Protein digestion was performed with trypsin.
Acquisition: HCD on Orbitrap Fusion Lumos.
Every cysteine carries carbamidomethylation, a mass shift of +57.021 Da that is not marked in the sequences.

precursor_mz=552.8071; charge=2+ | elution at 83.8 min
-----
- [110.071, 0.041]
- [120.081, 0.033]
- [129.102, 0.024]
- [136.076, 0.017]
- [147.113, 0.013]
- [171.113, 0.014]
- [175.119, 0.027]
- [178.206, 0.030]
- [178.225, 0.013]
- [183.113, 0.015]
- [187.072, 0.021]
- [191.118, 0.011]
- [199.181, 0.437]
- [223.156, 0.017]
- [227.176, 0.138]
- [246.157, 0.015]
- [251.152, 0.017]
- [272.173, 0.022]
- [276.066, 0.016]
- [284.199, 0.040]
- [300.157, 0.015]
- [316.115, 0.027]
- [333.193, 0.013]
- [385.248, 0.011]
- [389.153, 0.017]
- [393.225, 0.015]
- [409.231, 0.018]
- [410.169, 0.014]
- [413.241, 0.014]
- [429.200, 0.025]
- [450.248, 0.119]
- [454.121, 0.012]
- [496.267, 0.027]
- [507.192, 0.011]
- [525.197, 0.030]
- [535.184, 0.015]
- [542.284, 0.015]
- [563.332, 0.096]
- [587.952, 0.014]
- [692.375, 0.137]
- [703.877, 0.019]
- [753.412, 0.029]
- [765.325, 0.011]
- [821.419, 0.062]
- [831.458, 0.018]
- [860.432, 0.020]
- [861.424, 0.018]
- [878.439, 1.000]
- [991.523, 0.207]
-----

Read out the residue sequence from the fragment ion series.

The precursor appears at m/z 552.8071 with charge 2+; its neutral mass is 1103.600 Da.

y series, reading in from the C-terminus, initial value water plus a proton (19.018):
y1 175.119: +156.101 = R
y2 246.157: +71.038 = A
y3 393.225: +147.068 = F
y4 450.248: +57.023 = G
y5 563.332: +113.084 = L/I
y6 692.375: +129.043 = E
y7 821.419: +129.044 = E
y8 878.439: +57.020 = G
y9 991.523: +113.084 = L/I
End of the y ladder to MH+: 113.08 = L/I

b ions: N-terminus first, starting mass one proton (1.007):
b2 227.176: +226.169 = maybe L/I + L/I
b3 284.199: +57.023 = G
b4 413.241: +129.042 = E
b5 542.284: +129.043 = E

Spectrum assigned to ILGEELGFAR (calc. 1103.598 Da). The masses do not tell L from I, so that choice is not read from the ladders.

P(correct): 0.99
Peak labels: 120.081 is imm. F | 171.113 is internal-LG | 175.119 is y1 | 187.072 is internal-GE | 199.181 is a2 | 227.176 is b2 | 246.157 is y2 | 284.199 is b3 | 300.157 is internal-LGE | 316.115 is internal-GEE | 385.248 is a4 | 393.225 is y3 | 413.241 is b4 | 429.200 is internal-LGEE | 450.248 is y4 | 496.267 is y9²⁺ | 542.284 is b5 | 563.332 is y5 | 692.375 is y6 | 821.419 is y7 | 860.432 is y8-H2O | 878.439 is y8 | 991.523 is y9